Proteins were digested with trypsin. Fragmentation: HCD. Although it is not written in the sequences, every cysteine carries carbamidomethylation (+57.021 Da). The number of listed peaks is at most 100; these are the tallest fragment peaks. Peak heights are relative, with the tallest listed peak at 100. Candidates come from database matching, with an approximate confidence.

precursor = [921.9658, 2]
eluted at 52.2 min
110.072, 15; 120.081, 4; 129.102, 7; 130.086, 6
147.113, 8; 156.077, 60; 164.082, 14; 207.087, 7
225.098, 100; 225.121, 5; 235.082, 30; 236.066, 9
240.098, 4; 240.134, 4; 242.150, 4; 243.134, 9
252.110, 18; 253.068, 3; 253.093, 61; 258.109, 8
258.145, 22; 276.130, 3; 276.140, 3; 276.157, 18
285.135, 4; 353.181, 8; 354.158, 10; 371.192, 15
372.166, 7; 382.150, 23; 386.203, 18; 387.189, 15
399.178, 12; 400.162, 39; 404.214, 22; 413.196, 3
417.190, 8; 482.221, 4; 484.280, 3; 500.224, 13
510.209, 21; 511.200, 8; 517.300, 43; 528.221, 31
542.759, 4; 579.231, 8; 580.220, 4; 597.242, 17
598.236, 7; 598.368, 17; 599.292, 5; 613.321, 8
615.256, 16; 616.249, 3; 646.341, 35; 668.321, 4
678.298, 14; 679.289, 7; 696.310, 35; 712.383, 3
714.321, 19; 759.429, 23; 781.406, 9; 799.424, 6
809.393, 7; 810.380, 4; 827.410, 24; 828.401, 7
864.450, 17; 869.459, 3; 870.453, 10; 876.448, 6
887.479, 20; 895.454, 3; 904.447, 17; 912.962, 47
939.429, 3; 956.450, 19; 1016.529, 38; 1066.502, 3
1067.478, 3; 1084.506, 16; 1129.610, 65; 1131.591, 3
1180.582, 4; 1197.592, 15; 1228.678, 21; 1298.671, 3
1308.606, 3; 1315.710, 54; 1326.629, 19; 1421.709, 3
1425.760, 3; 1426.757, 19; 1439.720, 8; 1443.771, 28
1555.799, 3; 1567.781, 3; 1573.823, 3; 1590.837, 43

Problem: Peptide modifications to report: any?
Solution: Yes, this peptide has deamidation on N1.

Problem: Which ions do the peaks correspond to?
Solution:
* 110.072 = imm H
* 120.081 = imm F
* 129.102 = y1-H2O
* 130.086 = y1-NH3
* 147.113 = y1
* 225.098 = a2
* 235.082 = b2-H2O
* 236.066 = b2-NH3
* 240.098 = int EQ-H2O
* 242.150 = int QL
* 243.134 = int LE
* 253.093 = b2
* 258.109 = int EQ
* 258.145 = y2-H2O
* 276.157 = y2
* 285.135 = int HF
* 353.181 = int LEQ-H2O
* 371.192 = int LEQ
* 372.166 = a3
* 382.150 = b3-H2O
* 386.203 = y3-H2O
* 387.189 = y3-NH3
* 400.162 = b3
* 404.214 = y3
* 413.196 = int HFQ
* 484.280 = int LEQL
* 500.224 = a4
* 510.209 = b4-H2O
* 511.200 = b4-NH3
* 517.300 = y4
* 528.221 = b4
* 542.759 = b9²⁺
* 597.242 = b5-H2O
* 615.256 = b5
* 646.341 = y5
* 696.310 = b6-H2O
* 714.321 = b6
* 759.429 = y6
* 809.393 = b7-H2O
* 810.380 = b7-NH3
* 827.410 = b7
* 864.450 = y14²⁺
* 870.453 = y7-NH3
* 887.479 = y7
* 912.962 = precursor-H2O²⁺
* 939.429 = b8-NH3
* 956.450 = b8
* 1016.529 = y8
* 1066.502 = b9-H2O
* 1067.478 = b9-NH3
* 1084.506 = b9
* 1129.610 = y9
* 1197.592 = b10
* 1228.678 = y10
* 1315.710 = y11
* 1326.629 = b11
* 1421.709 = b12-H2O
* 1425.760 = y12-H2O
* 1426.757 = y12-NH3
* 1439.720 = b12
* 1443.771 = y12
* 1567.781 = b13
* 1573.823 = y13-NH3
* 1590.837 = y13

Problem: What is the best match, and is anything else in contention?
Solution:
1) N[Deamidated]HFQSVLEQLELQEK, 99%

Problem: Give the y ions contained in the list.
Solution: y1, y2, y3, y4, y5, y6, y7, y8, y9, y10, y11, y12, y13 and y14.

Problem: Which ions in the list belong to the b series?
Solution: b2, b3, b4, b5, b6, b7, b8, b9, b10, b11, b12 and b13.